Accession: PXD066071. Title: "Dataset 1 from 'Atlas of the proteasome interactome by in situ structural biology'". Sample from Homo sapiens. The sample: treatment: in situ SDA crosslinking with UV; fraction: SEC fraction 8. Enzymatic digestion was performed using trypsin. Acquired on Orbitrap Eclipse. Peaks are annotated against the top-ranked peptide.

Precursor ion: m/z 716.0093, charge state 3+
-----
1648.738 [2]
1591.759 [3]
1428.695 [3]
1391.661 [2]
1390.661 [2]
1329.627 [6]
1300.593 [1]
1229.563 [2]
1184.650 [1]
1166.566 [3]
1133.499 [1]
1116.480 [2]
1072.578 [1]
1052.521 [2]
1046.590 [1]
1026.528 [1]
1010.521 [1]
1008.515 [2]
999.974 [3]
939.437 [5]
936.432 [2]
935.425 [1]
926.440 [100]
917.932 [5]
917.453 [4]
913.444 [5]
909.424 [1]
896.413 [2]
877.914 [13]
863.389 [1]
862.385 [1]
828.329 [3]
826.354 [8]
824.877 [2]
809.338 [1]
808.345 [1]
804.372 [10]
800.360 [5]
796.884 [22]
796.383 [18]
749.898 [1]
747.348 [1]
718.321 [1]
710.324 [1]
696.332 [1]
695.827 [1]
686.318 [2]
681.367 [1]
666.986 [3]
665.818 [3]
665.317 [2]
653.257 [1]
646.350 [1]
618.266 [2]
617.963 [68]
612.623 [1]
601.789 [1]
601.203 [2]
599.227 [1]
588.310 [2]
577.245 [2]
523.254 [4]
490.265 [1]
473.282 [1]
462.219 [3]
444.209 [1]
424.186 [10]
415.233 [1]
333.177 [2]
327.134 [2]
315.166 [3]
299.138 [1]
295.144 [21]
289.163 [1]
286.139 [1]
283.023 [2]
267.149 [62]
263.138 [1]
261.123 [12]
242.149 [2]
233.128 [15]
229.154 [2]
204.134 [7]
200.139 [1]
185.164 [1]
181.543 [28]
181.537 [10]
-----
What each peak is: no assignments
Top candidate: unidentified
Measured neutral mass: 2145.006 Da